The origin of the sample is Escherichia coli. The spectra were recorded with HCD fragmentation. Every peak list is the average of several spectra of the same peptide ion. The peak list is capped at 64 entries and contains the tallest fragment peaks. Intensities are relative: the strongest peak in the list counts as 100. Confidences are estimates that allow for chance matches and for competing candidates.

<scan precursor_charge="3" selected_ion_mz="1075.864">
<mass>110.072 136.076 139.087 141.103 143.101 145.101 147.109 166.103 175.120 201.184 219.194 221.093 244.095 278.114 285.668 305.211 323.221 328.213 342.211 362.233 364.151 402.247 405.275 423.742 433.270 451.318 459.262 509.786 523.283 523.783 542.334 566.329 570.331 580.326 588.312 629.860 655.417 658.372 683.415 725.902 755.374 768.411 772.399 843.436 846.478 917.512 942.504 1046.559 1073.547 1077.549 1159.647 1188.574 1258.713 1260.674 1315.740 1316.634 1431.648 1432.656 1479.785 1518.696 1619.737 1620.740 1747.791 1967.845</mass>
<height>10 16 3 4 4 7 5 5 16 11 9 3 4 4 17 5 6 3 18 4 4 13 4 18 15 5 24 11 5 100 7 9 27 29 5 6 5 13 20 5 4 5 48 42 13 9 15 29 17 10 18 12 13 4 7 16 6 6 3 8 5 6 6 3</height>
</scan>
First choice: [iTRAQ8plex]-GAHIYAEIVGYGATSDGADMVAPSGEGAVR
Match probability: 99%
PTMs: an iTRAQ 8-plex tag on the N-terminus
Molecular formula: C132[13C]7H217N38[15N]O47S
Theoretical neutral mass: 3224.5715 Da
Cleavages seen: 24 of 29
From protein: 3-oxoacyl-[acyl-carrier-protein] synthase 1 (fabB, P0A953)
Location: 250-279
Taxon: Escherichia coli
Order not fixed by the main ion series: G17-A18, P23-S24, G25-E26, G27-V29
Fragment assignments:
m/z 175.120: y1
m/z 402.247: y4
m/z 588.312: y6
m/z 772.399: y8
m/z 843.436: y9
m/z 942.504: y10
m/z 1073.547: y11
m/z 1188.574: y12
m/z 1316.634: y14
m/z 1431.648: y15
m/z 1518.696: y16
m/z 1619.737: y17
m/z 1747.791: y19
m/z 362.233: b1
m/z 433.270: b2
m/z 570.331: b3
m/z 285.668: b3++
m/z 683.415: b4
m/z 342.211: b4++
m/z 846.478: b5
m/z 423.742: b5++
m/z 917.512: b6
m/z 459.262: b6++
m/z 1046.559: b7
m/z 523.783: b7++
m/z 1159.647: b8
m/z 580.326: b8++
m/z 1258.713: b9
m/z 629.860: b9++
m/z 1315.740: b10
m/z 658.372: b10++
m/z 768.411: b12++
m/z 755.374: y8-NH3
m/z 405.275: a2
m/z 542.334: a3
m/z 655.417: a4
m/z 221.093: internal GY
m/z 244.095: internal DGA
m/z 278.114: internal GYG
m/z 364.151: internal YAE
m/z 110.072: imm. H
m/z 136.076: imm. Y
m/z 305.211: intact tag
m/z 1432.656: y15 iso1
m/z 1620.740: y17 iso1